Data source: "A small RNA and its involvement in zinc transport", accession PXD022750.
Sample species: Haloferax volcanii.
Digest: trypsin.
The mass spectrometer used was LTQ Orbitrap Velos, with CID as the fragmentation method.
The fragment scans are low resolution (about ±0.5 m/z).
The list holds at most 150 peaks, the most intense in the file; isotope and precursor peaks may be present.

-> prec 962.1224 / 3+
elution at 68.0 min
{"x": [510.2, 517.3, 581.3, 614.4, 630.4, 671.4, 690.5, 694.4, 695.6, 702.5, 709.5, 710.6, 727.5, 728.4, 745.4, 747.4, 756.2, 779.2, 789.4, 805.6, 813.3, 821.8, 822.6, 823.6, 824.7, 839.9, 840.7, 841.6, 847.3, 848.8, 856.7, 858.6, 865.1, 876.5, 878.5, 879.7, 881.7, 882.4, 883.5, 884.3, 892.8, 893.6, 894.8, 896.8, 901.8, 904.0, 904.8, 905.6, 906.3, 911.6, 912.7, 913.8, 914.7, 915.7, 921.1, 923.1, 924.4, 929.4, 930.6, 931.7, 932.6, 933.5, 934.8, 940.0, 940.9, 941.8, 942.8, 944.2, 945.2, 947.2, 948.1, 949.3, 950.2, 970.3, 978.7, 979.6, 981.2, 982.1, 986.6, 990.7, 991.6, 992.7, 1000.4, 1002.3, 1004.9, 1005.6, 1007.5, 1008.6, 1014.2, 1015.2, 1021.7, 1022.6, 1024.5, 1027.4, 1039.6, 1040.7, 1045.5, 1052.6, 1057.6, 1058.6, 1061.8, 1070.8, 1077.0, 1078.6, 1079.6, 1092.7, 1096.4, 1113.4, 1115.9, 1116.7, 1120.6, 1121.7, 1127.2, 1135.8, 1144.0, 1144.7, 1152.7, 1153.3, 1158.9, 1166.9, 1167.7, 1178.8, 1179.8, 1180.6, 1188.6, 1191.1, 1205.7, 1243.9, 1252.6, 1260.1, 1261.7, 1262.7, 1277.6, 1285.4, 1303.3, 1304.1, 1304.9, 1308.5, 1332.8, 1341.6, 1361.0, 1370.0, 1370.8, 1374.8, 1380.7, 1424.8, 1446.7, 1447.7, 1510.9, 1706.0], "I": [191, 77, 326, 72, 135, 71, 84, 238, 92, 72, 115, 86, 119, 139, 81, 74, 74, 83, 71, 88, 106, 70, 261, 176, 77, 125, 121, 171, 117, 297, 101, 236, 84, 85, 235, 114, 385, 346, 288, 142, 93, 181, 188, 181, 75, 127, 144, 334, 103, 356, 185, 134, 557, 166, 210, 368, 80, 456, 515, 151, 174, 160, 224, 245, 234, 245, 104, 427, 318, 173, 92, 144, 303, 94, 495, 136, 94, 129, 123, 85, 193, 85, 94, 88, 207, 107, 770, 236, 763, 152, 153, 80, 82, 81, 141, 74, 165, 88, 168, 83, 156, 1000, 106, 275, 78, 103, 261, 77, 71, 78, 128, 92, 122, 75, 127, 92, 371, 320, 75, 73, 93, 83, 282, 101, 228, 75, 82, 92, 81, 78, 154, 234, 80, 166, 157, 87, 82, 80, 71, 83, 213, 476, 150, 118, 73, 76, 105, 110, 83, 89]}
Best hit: TTLSDNLLAGAGM[Oxidation]ISDETAGQQLAM[Oxidation]DTK
Confidence: 99%
Calculated monoisotopic mass: 2883.3478 Da
Precursor error: -0.8 ppm
Share of listed intensity explained: 39%
Bonds covered: 16 of 27
Species: Haloferax volcanii
Neutral mass: 2883.345 Da
Order not fixed by the main ion series: T1-L3, S4-N6, G12-I14, S15-D16, E17-T18, G20-Q21, M25-T27
Peak annotations: 1070.8: y21^2+; 1007.5: y9; 1014.2: y20^2+; 914.7: y17^2+; 930.6: b19-H2O^2+; 978.7: y19^2+; 1370.0: b27^2+; 929.4: b9; 1152.7: b23^2+; 911.6: b9-H2O; 581.3: y5; 950.2: y18^2+; 1078.6: y10; 822.6: y7; 694.4: y6; 1008.6: y9 iso1; 858.6: b8; 510.2: y4; 912.7: b9-H2O iso1; 823.6: y7 iso1; 1057.6: b11; 1285.4: y25^2+; 1261.7: b13 or b25^2+; 1039.6: b11-H2O; 728.4: b7-NH3; 904.0: b18^2+; 986.6: b10; 1127.2: y22^2+; 1374.8: b14; 695.6: y6 iso1; 1058.6: b11 iso1; 745.4: b7; 1308.5: y12; 1079.6: y10 iso1; 756.2: y14^2+; 1040.7: b11-H2O iso1; 614.4: b6-H2O; 1332.8: y26-H2O^2+